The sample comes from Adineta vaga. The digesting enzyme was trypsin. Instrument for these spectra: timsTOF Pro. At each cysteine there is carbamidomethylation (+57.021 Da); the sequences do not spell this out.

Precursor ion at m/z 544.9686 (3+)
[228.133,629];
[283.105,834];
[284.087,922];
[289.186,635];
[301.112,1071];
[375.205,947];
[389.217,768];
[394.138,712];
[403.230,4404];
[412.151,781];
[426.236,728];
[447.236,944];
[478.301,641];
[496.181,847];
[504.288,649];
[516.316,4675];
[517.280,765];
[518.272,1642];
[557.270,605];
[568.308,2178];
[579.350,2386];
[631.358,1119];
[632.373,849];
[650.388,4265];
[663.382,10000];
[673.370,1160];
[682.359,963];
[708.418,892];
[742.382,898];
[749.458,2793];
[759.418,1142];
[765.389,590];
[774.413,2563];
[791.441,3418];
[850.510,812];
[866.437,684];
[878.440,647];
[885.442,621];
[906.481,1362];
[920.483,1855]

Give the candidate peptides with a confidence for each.
NKDPINTTVATLFAK (0.99)

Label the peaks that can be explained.
426.236: int(PINT) | 478.301: y4 | 568.308: b5 | 579.350: y5 | 632.373: y6-H2O | 650.388: y6 | 682.359: b6 | 749.458: y7 | 765.389: b7-H2O | 850.510: y8 | 866.437: b8-H2O

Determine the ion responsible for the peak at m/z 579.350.
You are looking at y5 at m/z 579.350, which corresponds to the last 5 residues (TLFAK), charge 1+.

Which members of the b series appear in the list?
b5 and b6.

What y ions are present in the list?
y4, y5, y6, y7 and y8.